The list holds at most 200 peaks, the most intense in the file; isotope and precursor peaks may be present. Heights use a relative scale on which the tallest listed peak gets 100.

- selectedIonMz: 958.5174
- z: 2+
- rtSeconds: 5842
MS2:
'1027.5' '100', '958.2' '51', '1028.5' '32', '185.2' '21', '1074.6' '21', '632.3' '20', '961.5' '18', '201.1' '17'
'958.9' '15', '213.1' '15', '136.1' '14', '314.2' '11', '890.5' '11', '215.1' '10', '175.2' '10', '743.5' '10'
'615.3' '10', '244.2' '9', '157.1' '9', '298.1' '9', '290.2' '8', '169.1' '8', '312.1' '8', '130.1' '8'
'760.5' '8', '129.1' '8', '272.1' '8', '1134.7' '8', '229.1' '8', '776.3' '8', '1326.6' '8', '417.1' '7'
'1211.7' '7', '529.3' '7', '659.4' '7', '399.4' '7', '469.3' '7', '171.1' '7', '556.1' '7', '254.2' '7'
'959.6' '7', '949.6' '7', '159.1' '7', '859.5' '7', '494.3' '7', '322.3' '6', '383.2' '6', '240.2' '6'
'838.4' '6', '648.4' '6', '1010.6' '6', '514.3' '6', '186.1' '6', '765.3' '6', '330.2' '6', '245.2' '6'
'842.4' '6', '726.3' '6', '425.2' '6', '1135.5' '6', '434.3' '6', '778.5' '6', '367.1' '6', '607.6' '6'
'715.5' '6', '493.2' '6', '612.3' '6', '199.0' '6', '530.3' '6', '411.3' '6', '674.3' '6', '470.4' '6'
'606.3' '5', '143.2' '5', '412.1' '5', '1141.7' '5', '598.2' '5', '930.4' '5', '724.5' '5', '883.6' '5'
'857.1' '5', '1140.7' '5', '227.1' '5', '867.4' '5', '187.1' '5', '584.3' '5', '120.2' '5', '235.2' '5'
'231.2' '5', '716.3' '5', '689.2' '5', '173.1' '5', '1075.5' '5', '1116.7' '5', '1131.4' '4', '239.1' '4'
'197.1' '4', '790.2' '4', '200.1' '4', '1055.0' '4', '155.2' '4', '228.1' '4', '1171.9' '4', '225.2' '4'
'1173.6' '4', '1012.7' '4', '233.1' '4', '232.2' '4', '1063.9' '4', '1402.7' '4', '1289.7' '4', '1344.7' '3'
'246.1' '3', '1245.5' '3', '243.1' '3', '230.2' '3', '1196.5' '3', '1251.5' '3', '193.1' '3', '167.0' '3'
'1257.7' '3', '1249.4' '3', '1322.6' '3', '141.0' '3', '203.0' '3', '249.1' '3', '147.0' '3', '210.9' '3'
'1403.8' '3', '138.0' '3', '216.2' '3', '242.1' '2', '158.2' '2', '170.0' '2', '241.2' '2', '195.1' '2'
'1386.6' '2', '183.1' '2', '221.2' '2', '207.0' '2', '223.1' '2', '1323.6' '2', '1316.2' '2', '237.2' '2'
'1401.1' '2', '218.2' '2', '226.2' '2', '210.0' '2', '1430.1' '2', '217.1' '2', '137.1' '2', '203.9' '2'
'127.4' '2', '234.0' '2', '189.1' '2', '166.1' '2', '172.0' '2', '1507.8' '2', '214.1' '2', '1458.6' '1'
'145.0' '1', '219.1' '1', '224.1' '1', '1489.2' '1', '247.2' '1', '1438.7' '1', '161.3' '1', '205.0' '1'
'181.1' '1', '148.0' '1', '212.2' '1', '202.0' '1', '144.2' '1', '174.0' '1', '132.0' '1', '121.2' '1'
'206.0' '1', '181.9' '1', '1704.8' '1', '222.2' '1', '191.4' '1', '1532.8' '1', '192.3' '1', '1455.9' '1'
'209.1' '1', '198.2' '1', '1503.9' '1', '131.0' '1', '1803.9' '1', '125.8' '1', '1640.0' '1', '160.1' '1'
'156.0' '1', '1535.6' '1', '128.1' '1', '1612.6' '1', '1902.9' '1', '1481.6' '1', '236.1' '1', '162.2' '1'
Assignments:
  1027.5 y_9
  1028.5 y_9 isotope
  185.2 a_2
  632.3 y_5
  213.1 b_2
  175.2 y_1
  743.5 y_6-NH3
  615.3 y_5-NH3
  157.1 y_1-H2O
  760.5 y_6
  776.3 b_7
  1326.6 y_12
  1211.7 y_11
  859.5 y_7
  322.3 y_2
  1010.6 y_9-NH3
  842.4 y_7-NH3
  1140.7 y_10
  120.2 imm. F
  195.1 b_2-H2O
Top hit: LVFTEDALPAVQPVNFR - very strong
Calculated monoisotopic mass: 1915.0203 Da
Error: -0.1 ppm
Share of listed intensity explained: 27%
Bond coverage: 10 of 16
Protein match: Helix-turn-helix motif (MSMEG_5136, A0R2J4)
Residues: 27-43

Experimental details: The specimen is from Mycolicibacterium smegmatis. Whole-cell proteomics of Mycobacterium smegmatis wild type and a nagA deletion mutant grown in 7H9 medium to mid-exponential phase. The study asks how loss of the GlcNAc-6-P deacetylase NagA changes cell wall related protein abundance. The sample: material: whole cells; medium: Middlebrook 7H9; time: mid-exponential phase (OD600 0.8); genotype: nagA deletion mutant. The peptides come from proteins digested with trypsin. The peptides were measured on Orbitrap Fusion. Expect fragment mass errors of up to 0.5 m/z.